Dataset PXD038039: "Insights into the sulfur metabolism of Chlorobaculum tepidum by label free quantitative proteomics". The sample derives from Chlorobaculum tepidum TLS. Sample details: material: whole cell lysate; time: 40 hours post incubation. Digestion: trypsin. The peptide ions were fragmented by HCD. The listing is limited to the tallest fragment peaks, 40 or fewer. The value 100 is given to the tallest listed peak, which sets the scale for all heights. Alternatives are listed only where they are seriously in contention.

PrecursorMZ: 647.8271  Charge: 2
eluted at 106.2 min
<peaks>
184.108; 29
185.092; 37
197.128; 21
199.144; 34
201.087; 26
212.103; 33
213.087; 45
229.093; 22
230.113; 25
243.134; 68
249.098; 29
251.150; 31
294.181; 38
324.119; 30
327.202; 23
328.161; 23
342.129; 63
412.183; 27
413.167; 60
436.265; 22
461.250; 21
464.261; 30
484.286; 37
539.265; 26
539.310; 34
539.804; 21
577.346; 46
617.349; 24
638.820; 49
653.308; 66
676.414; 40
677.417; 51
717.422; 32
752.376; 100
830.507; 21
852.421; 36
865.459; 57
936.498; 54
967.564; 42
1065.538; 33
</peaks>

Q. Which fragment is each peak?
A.
- y2, 294.18
- y4, 539.27
- y5, 653.31
- y6, 752.38
- y7, 865.46
- y8, 936.50
- y9, 1065.54
- b2, 230.11
- b2-H2O, 212.10
- b2-NH3, 213.09
- b3-NH3, 342.13
- b4-H2O, 412.18
- b4-NH3, 413.17
- b8-H2O, 852.42
- parent-H2O^2, 638.82
- int(EA), 201.09
- int(NN), 229.09
- int(VNN), 328.16

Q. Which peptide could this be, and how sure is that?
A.
1) QTEALVNNMFK	high, 99%
Apparently also in the isolation window: VVQHLVKVEEL/2 at m/z 646.88, with b2 199.14, b3 327.20, b4 464.26, b5 577.35, y5 617.35, b6 676.41